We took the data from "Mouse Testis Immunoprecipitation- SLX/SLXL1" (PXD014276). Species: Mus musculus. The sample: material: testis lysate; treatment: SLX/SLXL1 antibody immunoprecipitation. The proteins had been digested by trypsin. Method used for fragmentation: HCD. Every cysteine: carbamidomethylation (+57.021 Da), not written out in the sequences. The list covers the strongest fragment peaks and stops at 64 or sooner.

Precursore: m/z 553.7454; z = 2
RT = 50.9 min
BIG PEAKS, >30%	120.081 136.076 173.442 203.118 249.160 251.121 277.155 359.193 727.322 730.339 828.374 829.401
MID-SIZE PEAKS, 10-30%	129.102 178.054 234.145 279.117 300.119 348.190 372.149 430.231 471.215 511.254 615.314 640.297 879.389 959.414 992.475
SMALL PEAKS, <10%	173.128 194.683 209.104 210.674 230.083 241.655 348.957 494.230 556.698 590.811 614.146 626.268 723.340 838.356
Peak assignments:
y2 234.145
y3 348.190
y4 511.254
y5 640.297
y6 727.322
y7 828.374
y8 959.414
b2 279.117
y1-H2O 129.102
y4-NH3 494.230
a2 251.121
imm. F 120.081
imm. Y 136.076
Call: FMTSEYNSK (confidence 0.99)
Elemental formula: C48H71N11O17S
Calculated monoisotopic mass: 1105.4750 Da
Share of listed intensity explained: 39%
Backbone bonds with an ion: 7 of 8
Protein: Stabilizer of axonemal microtubules 4 (Saxo4, Q148A4)
Protein's organism: Mus musculus
Residues the ladder does not order: S8-K9
Another precursor seems to contribute: IYVDNAAPDK [z=2] - b2 277.155, y3 359.193, y4 430.231, y6 615.314, y7 730.339, y9 992.475